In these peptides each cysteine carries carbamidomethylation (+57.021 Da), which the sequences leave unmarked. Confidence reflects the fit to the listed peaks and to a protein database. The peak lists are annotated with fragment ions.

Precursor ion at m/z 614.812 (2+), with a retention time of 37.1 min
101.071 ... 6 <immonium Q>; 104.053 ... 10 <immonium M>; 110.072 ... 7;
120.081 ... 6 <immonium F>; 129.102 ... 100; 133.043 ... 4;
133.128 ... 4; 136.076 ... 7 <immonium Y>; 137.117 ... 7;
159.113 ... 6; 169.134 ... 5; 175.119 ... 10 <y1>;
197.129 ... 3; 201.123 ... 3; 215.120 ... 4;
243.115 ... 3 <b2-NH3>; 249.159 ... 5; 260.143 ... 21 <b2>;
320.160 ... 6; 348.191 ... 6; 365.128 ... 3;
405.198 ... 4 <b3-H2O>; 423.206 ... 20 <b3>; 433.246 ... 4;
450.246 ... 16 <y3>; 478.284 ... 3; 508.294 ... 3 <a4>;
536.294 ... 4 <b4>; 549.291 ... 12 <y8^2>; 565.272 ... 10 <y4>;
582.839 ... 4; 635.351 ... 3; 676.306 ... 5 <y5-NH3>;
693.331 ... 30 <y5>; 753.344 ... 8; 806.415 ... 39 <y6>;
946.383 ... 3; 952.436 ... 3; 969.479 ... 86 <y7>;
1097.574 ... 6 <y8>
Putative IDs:
#1 MKYIQDFQR (99%)
Modifications: none; Calculated monoisotopic mass: 1227.6070 Da; Matched intensity: 61%; Cleavages seen: 7 of 8

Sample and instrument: The analysed material came from Homo sapiens. The sample: extract: whole proteome; method: triplex SILAC (light/medium/heavy), basic reversed-phase fractionation, Q Exactive; silac mix: light DMSO, medium lenalidomide 1 uM, heavy lenalidomide 10 uM; fraction: 06. Digest: trypsin. Acquired with HCD fragmentation.